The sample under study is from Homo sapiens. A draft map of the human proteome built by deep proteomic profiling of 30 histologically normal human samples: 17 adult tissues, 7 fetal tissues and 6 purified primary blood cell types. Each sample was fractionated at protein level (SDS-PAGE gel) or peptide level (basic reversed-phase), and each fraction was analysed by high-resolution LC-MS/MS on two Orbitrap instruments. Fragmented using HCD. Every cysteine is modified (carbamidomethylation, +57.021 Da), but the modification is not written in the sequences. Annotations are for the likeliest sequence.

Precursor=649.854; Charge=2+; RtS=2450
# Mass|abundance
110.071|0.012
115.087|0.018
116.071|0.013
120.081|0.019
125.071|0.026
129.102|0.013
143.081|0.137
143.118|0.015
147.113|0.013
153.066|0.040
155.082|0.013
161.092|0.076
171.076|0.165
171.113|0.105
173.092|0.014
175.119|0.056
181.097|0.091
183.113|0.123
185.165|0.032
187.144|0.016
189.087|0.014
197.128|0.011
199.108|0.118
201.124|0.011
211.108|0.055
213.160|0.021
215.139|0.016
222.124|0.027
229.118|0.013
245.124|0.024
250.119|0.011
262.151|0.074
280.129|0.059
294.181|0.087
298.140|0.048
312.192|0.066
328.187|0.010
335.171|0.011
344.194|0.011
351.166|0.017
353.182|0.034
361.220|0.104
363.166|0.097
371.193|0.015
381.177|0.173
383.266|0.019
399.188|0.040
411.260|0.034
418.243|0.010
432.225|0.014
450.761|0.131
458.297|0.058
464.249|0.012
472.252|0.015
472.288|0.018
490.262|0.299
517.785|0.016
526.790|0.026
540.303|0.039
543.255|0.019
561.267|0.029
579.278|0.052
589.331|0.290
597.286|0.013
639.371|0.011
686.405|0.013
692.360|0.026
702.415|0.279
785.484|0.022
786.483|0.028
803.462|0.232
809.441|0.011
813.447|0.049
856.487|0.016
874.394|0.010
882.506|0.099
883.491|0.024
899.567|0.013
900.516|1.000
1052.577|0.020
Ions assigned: 161.09 int(ST-CO), 171.08 int(ST-H2O), 171.11 int(TP-CO), 175.12 y1, 181.10 int(TP-H2O), 183.11 a2, 185.17 int(LV-CO), 187.14 int(TL-CO), 189.09 int(ST), 197.13 int(TL-H2O), 199.11 int(TP), 201.12 int(VE-CO), 211.11 b2, 213.16 int(LV), 215.14 int(TL), 229.12 int(VE), 245.12 y2-NH3, 262.15 y2, 280.13 b3-H2O, 294.18 int(PTL-H2O), 298.14 b3, 312.19 int(PTL), 328.19 int(VEV), 344.19 y3-NH3, 361.22 y3, 371.19 a4, 381.18 b4-H2O, 399.19 b4, 411.26 int(PTLV), 450.76 y8++, 472.25 y4-H2O, 490.26 y4, 540.30 int(PTLVE), 579.28 b6-H2O, 589.33 y5, 597.29 b6, 639.37 int(PTLVEV), 692.36 b7-H2O, 702.42 y6, 803.46 y7, 809.44 b8, 882.51 y8-H2O, 883.49 y8-NH3, 900.52 y8
Proposed peptide: [Gln->pyro-Glu]-QVSTPTLVEVSR, probability 0.99
PTMs: cyclisation to pyroglutamate on the N-terminus; Elemental formula: C56H95N15O20; Theoretical neutral mass: 1297.6878 Da; Matched intensity: 82%; Source protein: Albumin (ALB, P02768); Residues: 441-452; Organism: Homo sapiens; Order not fixed by the main ion series: Q1-V2